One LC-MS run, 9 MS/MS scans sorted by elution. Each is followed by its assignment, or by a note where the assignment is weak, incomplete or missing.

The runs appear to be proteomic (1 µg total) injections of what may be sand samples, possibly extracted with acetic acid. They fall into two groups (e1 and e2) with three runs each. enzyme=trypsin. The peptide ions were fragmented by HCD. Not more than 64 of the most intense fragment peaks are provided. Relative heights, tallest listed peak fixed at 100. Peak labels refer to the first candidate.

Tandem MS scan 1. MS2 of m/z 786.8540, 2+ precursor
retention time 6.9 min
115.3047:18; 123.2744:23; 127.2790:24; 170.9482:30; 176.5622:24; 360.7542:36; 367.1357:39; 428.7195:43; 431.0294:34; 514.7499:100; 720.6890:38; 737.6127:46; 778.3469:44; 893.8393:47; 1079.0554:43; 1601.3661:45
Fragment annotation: no ion series assigned
Likeliest peptide: none found

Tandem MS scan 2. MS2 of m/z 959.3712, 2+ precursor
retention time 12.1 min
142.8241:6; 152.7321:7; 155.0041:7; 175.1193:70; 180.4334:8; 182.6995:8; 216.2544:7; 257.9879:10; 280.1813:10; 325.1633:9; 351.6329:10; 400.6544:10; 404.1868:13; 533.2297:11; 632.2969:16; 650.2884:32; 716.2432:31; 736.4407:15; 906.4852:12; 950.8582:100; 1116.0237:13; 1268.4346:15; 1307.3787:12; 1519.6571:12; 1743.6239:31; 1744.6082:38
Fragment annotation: no ion series assigned
Likeliest peptide: not identified

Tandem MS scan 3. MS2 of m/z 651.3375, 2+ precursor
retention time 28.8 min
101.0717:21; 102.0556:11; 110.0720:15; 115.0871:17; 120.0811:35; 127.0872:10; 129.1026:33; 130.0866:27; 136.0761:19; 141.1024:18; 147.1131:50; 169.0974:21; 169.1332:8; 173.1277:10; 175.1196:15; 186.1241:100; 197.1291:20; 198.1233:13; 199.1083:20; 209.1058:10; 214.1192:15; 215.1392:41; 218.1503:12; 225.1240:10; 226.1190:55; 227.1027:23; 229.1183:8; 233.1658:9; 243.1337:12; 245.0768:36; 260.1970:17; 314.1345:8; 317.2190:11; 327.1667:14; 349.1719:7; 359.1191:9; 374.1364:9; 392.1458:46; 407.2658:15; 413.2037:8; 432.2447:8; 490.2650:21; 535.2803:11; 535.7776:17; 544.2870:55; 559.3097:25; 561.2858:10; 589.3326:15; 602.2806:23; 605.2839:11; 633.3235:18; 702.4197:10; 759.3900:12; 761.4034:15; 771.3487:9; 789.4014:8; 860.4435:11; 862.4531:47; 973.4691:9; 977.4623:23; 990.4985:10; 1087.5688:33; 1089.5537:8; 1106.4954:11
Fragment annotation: no ion series assigned
Likeliest peptide: no reliable match

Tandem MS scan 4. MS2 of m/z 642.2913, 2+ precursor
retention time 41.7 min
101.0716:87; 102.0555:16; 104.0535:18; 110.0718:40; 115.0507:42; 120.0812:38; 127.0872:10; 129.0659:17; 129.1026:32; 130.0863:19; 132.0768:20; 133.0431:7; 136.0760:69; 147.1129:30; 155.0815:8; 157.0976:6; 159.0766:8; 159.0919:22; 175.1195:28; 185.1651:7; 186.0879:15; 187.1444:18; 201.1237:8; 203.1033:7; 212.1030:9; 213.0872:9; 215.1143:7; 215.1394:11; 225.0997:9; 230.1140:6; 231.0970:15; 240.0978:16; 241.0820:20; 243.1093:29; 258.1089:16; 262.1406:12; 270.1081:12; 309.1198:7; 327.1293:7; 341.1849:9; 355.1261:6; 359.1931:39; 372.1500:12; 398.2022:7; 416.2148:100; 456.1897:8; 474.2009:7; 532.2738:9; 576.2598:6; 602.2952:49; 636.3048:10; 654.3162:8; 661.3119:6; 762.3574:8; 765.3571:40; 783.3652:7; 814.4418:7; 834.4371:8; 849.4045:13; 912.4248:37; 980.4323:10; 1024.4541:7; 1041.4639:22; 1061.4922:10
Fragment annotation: no ion series assigned
Likeliest peptide: no reliable match

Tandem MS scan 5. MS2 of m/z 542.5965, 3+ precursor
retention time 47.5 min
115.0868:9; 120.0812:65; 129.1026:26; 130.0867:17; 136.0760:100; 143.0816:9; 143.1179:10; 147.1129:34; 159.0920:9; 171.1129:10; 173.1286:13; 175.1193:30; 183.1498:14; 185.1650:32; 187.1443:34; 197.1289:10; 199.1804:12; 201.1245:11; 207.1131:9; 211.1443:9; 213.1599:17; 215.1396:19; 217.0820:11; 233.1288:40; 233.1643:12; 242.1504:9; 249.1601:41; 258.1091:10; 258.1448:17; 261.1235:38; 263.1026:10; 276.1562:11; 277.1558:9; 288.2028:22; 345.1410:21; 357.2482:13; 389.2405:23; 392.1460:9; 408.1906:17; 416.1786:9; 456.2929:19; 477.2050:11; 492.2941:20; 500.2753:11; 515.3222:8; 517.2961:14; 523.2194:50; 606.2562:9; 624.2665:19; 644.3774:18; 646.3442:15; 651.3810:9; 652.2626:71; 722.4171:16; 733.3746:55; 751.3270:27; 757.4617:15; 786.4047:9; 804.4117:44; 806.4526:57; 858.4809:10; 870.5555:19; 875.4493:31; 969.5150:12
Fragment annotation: no ion series assigned
Likeliest peptide: none found

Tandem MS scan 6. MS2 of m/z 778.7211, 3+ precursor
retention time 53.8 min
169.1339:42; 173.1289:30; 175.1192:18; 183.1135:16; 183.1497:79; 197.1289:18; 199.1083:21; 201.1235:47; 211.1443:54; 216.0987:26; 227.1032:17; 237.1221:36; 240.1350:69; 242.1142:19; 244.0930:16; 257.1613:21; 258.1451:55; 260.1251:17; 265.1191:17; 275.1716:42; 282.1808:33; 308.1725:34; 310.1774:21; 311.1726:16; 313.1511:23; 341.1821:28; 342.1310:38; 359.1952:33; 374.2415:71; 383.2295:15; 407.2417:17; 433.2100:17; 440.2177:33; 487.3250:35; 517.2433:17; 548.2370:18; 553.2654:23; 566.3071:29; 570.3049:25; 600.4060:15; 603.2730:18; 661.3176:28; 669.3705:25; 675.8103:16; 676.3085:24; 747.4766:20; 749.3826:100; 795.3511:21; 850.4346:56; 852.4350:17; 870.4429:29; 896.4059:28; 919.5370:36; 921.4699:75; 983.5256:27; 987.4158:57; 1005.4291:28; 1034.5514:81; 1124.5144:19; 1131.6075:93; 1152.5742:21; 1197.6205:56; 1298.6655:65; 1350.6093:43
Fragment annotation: no ion series assigned
Likeliest peptide: no peptide assigned
Part of the spectrum fits: GTVTYDGDFLIVQK, charge 2, m/z 778.41; its peaks: 258.1451 is b3; 275.1716 is y2; 359.1952 is b4; 374.2415 is y3; 487.3250 is y4; 600.4060 is y5; 747.4766 is y6; 1034.5514 is y9; 1197.6205 is y10; 1298.6655 is y11

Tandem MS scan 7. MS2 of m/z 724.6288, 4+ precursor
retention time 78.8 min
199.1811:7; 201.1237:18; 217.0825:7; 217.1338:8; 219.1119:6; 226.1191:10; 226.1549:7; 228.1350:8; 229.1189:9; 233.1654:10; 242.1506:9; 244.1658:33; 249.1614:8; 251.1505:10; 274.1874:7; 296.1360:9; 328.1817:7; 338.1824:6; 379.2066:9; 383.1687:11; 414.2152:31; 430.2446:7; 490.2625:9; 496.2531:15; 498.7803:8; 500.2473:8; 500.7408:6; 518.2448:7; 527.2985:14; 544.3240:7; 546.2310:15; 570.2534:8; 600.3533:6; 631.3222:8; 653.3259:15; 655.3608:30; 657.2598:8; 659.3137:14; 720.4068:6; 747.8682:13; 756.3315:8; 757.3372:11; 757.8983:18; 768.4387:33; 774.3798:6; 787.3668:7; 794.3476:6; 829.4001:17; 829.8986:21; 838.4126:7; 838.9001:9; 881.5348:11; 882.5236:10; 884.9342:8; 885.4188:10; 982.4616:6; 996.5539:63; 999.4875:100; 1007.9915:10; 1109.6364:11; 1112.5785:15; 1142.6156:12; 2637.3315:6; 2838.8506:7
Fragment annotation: no ion series assigned
Likeliest peptide: no peptide assigned
Part of the spectrum fits: YIHLQLIDIQYSASHIPQSEQWPK, charge 4, m/z 724.38; its peaks: 244.1658 is y2; 414.2152 is b3; 430.2446 is y3; 527.2985 is b4; 655.3608 is b5; 768.4387 is b6; 774.3798 is y6; 996.5539 is b8; 999.4875 is y8; 1109.6364 is b9; 1112.5785 is y9

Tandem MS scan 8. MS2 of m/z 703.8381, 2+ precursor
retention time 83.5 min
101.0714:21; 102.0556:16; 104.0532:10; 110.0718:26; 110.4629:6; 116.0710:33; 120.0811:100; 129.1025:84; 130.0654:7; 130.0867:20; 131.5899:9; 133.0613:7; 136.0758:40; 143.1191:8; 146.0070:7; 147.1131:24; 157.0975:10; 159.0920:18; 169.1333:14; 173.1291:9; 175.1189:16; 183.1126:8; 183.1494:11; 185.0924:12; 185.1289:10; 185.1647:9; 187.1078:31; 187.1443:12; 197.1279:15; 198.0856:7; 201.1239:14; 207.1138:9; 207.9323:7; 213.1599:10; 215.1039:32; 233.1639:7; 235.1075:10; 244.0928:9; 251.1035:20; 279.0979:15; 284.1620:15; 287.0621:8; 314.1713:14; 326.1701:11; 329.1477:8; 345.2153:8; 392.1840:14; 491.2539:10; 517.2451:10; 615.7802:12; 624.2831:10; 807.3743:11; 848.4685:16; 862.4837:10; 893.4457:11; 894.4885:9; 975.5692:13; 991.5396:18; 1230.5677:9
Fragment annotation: no ion series assigned
Likeliest peptide: unassigned

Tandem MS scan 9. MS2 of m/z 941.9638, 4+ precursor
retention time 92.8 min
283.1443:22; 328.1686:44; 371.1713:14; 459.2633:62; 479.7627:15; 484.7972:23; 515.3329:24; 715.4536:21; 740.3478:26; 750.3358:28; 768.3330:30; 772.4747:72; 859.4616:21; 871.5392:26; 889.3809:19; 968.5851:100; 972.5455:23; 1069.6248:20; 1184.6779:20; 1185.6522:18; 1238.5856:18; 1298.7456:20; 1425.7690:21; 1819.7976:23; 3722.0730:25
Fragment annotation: 772.4747 is y6; 871.5392 is y7 +V; 968.5851 is y8 +P; 484.7972 is y8++; 1184.6779 is y10 +SE
Likeliest peptide: M[+15.9949]DAATLTYDTLRFAEFEDFPETSEPVWILGRK
How sure: uncertain